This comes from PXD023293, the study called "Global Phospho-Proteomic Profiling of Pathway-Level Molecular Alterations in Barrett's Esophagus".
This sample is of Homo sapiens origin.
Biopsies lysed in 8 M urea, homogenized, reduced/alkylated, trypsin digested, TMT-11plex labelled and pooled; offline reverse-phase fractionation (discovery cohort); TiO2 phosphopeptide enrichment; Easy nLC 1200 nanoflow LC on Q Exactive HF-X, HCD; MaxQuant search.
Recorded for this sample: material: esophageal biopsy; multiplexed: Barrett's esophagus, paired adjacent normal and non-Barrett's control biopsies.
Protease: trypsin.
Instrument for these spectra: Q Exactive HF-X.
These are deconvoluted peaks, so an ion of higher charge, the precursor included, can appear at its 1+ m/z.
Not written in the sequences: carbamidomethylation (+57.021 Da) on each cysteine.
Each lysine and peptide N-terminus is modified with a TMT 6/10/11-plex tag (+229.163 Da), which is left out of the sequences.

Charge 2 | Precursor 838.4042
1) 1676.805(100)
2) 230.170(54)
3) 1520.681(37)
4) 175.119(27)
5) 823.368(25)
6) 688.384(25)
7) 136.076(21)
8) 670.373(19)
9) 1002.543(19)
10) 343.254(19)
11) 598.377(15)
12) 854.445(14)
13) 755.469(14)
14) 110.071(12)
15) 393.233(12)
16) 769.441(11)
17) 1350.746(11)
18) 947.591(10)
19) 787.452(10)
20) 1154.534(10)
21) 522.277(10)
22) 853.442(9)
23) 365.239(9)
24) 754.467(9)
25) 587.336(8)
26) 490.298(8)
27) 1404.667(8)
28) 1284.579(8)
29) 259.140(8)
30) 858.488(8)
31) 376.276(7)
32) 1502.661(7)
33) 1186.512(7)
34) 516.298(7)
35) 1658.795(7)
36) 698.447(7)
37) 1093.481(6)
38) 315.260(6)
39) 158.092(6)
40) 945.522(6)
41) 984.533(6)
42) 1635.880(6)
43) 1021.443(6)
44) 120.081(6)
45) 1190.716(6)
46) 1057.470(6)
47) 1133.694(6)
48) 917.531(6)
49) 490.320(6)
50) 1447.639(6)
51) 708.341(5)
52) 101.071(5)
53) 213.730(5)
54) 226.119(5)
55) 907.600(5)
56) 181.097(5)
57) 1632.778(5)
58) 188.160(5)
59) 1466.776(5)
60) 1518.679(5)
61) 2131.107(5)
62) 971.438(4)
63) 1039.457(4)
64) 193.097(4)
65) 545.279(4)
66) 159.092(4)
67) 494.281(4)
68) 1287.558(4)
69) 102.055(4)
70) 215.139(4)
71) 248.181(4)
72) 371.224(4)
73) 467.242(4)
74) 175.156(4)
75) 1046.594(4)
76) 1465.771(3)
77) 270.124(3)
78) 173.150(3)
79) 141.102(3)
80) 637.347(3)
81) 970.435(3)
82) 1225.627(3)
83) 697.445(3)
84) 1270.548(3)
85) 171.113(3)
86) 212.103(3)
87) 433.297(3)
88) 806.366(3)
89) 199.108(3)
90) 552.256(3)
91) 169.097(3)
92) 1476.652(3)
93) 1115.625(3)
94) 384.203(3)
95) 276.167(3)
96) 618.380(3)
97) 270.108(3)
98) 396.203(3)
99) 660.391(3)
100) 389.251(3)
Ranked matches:
1. YEGEDFSETLTR: 0.99
PTMs: only the fixed ones | Molecular formula: C70[13C]4H111N16[15N]O27 | Calculated monoisotopic mass: 1674.7940 Da | Precursor error: -0.1 ppm | Intensity explained: 29% | Bonds covered: 10 of 11 | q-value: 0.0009 | Protein's organism: Homo sapiens | Precursor neutral mass: 1674.794 Da | Stretches of unproven order: G3-E4
Explained peaks: 175.119 (y1), 276.167 (y2), 389.251 (y3), 490.298 (y4), 853.442 (y7), 1154.534 (y10), 393.233 (b1), 522.277 (b2), 708.341 (b4), 823.368 (b5), 970.435 (b6), 1057.470 (b7), 1186.512 (b8), 1287.558 (b9), 158.092 (y1-NH3), 259.140 (y2-NH3), 1039.457 (b7-H2O), 365.239 (a1), 494.281 (a2), 102.055 (imm(E)), 120.081 (imm(F)), 136.076 (imm(Y)), 230.170 (cleaved tag)